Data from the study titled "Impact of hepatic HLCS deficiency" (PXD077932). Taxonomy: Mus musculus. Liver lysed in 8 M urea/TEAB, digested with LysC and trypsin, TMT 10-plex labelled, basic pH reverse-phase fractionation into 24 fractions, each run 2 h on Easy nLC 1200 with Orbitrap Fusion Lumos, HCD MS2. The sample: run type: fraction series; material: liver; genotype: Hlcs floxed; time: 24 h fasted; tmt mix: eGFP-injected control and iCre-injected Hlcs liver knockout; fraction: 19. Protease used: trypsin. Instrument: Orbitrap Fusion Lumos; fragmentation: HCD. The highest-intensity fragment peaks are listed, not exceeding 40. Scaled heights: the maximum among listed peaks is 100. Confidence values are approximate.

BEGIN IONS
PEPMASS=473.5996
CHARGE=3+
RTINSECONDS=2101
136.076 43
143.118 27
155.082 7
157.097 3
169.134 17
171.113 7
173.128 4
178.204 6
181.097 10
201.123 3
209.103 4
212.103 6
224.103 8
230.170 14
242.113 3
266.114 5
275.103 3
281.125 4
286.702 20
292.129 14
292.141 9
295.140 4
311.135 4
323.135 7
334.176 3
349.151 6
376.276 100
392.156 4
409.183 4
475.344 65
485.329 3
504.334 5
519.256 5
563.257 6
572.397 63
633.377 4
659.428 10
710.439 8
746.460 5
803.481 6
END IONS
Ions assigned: y1+ 376.276, y2+ 475.344, y3+ 572.397, y3++ 286.702, y4+ 659.428, y5+ 746.460, y6+ 803.481, b2+ 171.113, b3+ 334.176, b5+ 519.256, a2+ 143.118, internal-GP 155.082, internal-GPG 212.103, internal-PGS-H2O 224.103, internal-PGS 242.113, internal-YQ 292.129, internal-YQG 349.151, imm. Y 136.076, intact tag 230.170
Potential peptides:
1) AVYQGPGSSPVK[TMT6plex]: 99%
Mods: a TMT 6/10/11-plex tag on K12
Chemical formula: C61[13C]4H104N15[15N]O19
Theoretical neutral mass: 1417.7768 Da
Error: +0.1 ppm
Matched intensity: 78%
Bond coverage: 9 of 11
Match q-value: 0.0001
Order not fixed by the main ion series: A1-V2, Q4-G5